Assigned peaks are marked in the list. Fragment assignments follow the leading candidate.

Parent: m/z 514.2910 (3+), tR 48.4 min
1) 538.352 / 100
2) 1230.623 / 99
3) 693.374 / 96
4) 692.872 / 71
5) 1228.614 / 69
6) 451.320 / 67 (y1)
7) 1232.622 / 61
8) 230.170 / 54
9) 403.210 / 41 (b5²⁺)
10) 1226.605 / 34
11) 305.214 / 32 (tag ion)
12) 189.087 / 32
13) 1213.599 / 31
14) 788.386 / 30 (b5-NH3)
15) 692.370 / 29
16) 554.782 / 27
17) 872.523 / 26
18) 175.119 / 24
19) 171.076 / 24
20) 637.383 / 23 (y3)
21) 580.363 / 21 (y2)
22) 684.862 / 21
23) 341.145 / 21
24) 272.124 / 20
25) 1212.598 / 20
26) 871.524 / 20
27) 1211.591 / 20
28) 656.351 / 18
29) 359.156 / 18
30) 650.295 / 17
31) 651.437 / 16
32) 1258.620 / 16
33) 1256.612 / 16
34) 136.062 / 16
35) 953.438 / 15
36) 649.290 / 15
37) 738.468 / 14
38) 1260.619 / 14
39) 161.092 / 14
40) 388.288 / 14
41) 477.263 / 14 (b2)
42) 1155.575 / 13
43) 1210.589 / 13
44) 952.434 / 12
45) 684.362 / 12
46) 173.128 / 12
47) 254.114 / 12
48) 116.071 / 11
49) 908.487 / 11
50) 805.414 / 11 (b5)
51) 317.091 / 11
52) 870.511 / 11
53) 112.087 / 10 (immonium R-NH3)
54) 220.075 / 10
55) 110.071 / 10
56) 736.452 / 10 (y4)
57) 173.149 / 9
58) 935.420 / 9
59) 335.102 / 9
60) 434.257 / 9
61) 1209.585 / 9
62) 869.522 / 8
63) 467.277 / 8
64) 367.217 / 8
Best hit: (tmtpro)-GDRGDVGEK(tmtpro)
Assignment confidence: 90%
Modifications: a TMTpro tag on the N-terminus and a TMTpro tag on K9
Monoisotopic mass: 1539.8502 Da
Mass error: +0.6 ppm
Share of listed intensity explained: 16%
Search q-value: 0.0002
Taxon: Homo sapiens

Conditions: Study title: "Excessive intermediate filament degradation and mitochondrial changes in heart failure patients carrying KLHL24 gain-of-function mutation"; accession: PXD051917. The sample was taken from Homo sapiens. Protein digestion was performed with trypsin. Run on Orbitrap Exploris 480, fragmented with HCD.